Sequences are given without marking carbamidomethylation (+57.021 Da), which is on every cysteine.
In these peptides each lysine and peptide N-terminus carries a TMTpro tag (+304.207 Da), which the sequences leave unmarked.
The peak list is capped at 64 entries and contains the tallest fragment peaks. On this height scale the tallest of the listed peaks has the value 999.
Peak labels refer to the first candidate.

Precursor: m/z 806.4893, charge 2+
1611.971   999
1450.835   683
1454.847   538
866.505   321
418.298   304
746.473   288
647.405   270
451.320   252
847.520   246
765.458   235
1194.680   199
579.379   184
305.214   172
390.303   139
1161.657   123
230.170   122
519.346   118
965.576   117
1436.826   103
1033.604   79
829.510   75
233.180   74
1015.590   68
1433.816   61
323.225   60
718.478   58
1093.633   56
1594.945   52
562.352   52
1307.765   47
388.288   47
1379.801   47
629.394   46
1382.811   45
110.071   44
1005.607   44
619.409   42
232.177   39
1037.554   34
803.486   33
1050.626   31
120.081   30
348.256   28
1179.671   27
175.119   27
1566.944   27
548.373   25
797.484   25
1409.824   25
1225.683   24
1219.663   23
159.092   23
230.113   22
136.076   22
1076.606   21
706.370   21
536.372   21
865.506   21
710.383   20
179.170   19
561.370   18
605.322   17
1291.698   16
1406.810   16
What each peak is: imm. W 159.092; int. TQ 230.113; intact tag 305.214; a1 390.303; b1 418.298; y1 451.320; b2 519.346; y2-H2O 561.370; y2-NH3 562.352; y2 579.379; a3 619.409; b3-H2O 629.394; b3 647.405; a4 718.478; b4 746.473; y3 765.458; precursor-H2O(2+) 797.484; b5-H2O 829.510; b5 847.520; y4 866.505; y5 965.576; a6 1005.607; b6-H2O 1015.590; b6 1033.604; y6-NH3 1076.606; y6 1093.633; b7 1161.657; y7 1194.680; precursor 1611.971
Ranking:
1. ITQVTWQK (secure, 99%)
Mods: only the fixed ones; Molecular formula: C62[13C]14H124N14[15N]4O19; Theoretical neutral mass: 1610.9641 Da; Error: -0.0 ppm; Backbone bonds with an ion: 7 of 7; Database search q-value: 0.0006; Species: Rattus norvegicus

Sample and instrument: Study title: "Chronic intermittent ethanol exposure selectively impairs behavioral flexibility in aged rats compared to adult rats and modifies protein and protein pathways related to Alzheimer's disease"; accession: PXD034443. Species of origin: Rattus norvegicus. Sample conditions: material: hippocampus; time: aged (70 weeks old at start); tmt mix: ethanol gavage and water gavage rats; fraction: 19. Digestion enzyme: trypsin. For these measurements the instrument was Q Exactive HF.